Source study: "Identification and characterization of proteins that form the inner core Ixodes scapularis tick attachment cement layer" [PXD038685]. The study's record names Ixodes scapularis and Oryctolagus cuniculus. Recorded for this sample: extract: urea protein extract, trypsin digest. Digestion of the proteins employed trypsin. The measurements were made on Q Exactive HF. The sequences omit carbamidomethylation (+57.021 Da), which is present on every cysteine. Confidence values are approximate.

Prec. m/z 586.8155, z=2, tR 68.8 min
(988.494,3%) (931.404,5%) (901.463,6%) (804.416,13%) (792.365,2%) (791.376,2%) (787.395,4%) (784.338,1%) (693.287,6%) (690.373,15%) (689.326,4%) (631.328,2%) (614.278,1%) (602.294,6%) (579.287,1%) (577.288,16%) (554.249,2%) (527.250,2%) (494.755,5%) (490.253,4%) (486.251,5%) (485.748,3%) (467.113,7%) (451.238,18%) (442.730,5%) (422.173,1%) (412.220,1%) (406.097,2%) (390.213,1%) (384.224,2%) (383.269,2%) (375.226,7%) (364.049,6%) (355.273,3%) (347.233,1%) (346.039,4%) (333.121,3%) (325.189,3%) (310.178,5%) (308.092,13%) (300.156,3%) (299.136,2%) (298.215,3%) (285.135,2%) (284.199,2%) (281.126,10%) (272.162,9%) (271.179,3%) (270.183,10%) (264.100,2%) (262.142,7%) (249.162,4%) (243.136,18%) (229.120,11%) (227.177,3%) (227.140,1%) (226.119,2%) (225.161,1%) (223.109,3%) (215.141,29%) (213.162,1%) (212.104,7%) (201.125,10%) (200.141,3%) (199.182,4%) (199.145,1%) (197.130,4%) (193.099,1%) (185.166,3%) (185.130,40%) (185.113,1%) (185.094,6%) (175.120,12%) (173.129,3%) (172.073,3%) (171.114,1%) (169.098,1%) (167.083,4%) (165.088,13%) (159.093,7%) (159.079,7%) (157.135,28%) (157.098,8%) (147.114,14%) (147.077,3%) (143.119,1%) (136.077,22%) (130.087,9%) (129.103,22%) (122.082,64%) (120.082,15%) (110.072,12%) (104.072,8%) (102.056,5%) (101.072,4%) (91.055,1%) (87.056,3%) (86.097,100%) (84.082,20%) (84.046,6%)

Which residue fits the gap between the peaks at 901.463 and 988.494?
Observed difference: 87.031. Matching residue: serine (S). Residue mass: 87.032.

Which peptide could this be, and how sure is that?
LASPNISDIDK
Probability correct: 99%
Other contenders: none

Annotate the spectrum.
imm K-NH3 84.082, imm L/I 86.097, imm N 87.056, y1-H2O+ 129.103, y1-NH3+ 130.087, y1+ 147.114, a2+ 157.135, b2+ 185.130, y2+ 262.142, b3+ 272.162, int. SPN-H2O 281.126, int. SPN 299.136, int. PNI 325.189, y3+ 375.226, int. SPNI 412.220, y8-NH3++ 442.730, y8++ 451.238, y9-H2O++ 485.748, y4+ 490.253, y9++ 494.755, int. PNISD 527.250, y5+ 577.288, y6+ 690.373, y7-NH3+ 787.395, y7+ 804.416, y8+ 901.463, y9+ 988.494

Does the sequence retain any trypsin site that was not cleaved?
No missed cleavages.

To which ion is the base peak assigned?
m/z 86.097 corresponds to imm L/I, i.e. the immonium ion of leucine or isoleucine.